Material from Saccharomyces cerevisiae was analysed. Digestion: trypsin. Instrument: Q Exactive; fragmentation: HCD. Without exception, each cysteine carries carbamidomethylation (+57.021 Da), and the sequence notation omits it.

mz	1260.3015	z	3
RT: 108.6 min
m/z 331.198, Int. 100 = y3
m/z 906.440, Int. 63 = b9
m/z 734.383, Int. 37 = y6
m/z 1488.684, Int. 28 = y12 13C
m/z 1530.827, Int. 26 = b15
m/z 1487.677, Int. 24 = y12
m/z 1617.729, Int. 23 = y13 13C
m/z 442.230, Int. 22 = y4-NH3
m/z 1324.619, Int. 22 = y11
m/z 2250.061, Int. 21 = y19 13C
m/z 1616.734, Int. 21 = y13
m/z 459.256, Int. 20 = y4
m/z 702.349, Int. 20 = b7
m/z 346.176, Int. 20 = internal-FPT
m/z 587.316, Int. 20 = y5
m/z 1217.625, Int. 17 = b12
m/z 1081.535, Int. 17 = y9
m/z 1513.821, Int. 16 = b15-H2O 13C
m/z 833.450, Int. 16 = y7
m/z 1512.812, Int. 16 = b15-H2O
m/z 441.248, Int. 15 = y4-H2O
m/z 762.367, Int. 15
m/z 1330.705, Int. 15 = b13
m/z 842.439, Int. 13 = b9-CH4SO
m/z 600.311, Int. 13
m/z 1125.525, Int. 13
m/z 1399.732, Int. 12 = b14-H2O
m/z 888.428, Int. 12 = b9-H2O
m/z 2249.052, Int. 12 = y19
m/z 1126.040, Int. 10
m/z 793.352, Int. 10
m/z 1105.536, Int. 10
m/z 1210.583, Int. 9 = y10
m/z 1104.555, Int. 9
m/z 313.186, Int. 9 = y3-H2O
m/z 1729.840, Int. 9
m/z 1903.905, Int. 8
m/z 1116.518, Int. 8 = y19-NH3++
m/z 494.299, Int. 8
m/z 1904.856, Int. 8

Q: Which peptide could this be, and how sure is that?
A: LGAEM[+15.9949]LAGFPTLLSLPFTSSLEYNETM[+15.9949]VFQQPSK (90%)